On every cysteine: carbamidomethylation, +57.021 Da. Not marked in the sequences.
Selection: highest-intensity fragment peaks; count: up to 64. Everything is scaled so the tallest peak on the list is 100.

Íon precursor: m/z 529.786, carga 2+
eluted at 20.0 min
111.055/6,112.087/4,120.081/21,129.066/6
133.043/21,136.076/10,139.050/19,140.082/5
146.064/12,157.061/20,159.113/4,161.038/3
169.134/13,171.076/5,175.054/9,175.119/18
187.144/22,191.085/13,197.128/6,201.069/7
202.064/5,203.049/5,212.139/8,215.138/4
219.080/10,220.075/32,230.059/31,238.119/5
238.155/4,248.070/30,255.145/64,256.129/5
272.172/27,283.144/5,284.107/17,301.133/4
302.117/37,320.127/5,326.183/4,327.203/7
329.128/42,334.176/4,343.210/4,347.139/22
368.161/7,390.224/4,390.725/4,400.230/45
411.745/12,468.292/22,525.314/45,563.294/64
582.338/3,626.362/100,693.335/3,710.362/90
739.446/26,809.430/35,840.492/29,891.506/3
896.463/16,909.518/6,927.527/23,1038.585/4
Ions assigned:
112.087 imm(R-NH3)
175.119 y1
191.085 a2
201.069 b2-H2O
219.080 b2
238.119 int. TGP-H2O
255.145 y2-NH3
256.129 int. TGP
272.172 y2
302.117 b3-H2O
320.127 b3
411.745 y8-H2O^2
468.292 y4
525.314 y5
626.362 y6
739.446 y7
840.492 y8
909.518 y9-H2O
927.527 y9
Putative IDs:
#1 MSTITGPVPR [0.99]
Chemical formula: C45H79N13O14S
Calculated mass: 1057.5590 Da
Backbone bonds with an ion: 8 of 9
Stretches of unproven order: P7-V8
Likely also present: CSVFYGAPR (2+), giving b2 248.070, y3 343.210, b3 347.139, y4 400.230, y5 563.294, y6 710.362, y7 809.430, y8 896.463

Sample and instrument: Enzyme used for proteolysis: trypsin. Spectrometer: Q Exactive.